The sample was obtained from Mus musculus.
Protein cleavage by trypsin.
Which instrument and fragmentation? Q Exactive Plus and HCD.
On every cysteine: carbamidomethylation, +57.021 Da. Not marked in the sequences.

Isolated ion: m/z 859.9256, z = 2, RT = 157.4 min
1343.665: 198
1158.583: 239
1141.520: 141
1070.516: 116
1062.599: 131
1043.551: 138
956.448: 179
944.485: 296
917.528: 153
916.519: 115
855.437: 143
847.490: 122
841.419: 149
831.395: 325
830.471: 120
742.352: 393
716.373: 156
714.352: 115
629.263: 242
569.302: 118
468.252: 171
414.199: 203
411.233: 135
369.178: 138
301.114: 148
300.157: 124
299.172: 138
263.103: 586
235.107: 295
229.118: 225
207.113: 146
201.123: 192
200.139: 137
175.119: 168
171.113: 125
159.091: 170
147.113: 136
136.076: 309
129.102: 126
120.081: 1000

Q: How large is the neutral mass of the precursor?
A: Using (m/z − 1.00728) × 2, the mass is 1717.837 Da.

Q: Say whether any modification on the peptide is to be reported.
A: Negative.

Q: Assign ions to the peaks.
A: {"y4": 411.233, "y5 +G": 468.252, "y6 +T": 569.302, "y7 +F": 716.373, "y8 +D": 831.395, "y9 +I": 944.485, "y10 +V": 1043.551, "y11 +D": 1158.583, "y13 +GQ": 1343.665, "b2 +FD": 263.103, "a2": 235.107, "int. LG": 171.113, "int. DL-CO": 201.123, "int. DL": 229.118, "int. LGQ": 299.172, "int. GQD": 301.114, "int. DLGQ": 414.199, "imm(F)": 120.081}

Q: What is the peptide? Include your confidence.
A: FDLGQDVIDFTGHALA
Confidence: confident

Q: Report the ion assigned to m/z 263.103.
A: The peak at m/z 263.103 is b2: the first 2 residues (FD), charge 1+.